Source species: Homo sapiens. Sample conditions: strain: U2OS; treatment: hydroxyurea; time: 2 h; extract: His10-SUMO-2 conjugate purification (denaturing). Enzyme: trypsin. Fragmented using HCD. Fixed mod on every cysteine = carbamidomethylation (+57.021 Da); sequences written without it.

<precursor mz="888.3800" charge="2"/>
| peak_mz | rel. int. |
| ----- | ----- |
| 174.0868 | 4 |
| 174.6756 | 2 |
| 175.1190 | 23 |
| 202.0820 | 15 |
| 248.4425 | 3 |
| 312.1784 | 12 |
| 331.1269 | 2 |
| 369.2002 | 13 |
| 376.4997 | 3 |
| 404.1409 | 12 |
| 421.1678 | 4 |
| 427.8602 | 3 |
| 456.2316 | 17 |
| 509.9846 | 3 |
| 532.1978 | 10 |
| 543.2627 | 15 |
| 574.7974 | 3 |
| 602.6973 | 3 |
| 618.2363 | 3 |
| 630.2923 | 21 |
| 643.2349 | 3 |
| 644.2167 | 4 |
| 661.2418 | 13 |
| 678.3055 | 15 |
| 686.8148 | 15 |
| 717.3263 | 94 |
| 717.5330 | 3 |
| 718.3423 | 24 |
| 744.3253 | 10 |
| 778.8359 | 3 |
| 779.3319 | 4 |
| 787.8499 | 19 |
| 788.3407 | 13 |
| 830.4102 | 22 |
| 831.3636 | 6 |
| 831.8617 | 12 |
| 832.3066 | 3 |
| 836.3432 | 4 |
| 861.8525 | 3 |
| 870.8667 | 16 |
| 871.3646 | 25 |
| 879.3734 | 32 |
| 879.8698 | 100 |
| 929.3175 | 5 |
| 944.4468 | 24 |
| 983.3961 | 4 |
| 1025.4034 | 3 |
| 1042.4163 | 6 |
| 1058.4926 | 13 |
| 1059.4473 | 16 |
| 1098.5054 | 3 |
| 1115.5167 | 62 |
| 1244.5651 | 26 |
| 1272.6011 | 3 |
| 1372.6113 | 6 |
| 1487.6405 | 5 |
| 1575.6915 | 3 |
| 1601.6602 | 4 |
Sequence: NSSDQEGNNISSSSGHR
Chance of being right: 99%
Calculated mass: 1774.7466 Da
Precursor error: -0.7 ppm
Share of listed intensity explained: 83%
Cleavages seen: 16 of 16
From protein: MAX gene-associated protein (MGA, Q8IWI9)
Residues: 275-291
Observed mass: 1774.745 Da
Marked peaks: a2 174.0868; y1 175.1190; b2 202.0820; y2 312.1784; SDQ internal 331.1269; y3 369.2002; b4 404.1409; y4 456.2316; b5 532.1978; y5 543.2627; y6 630.2923; b6-H2O 643.2349; b6-NH3 644.2167; b6 661.2418; y13-NH3^2 678.3055; y13^2 686.8148; y7 717.3263; y14^2 744.3253; y15-H2O^2 778.8359; y15-NH3^2 779.3319; y15^2 787.8499; y8 830.4102; y16^2 831.3636; b8 832.3066; prec-H2O^2 879.3734; prec-NH3^2 879.8698; b9-NH3 929.3175; y9 944.4468; b10-NH3 1042.4163; y10 1058.4926; b10 1059.4473; y11-NH3 1098.5054; y11 1115.5167; y12 1244.5651; y13 1372.6113; y14 1487.6405; b16 1601.6602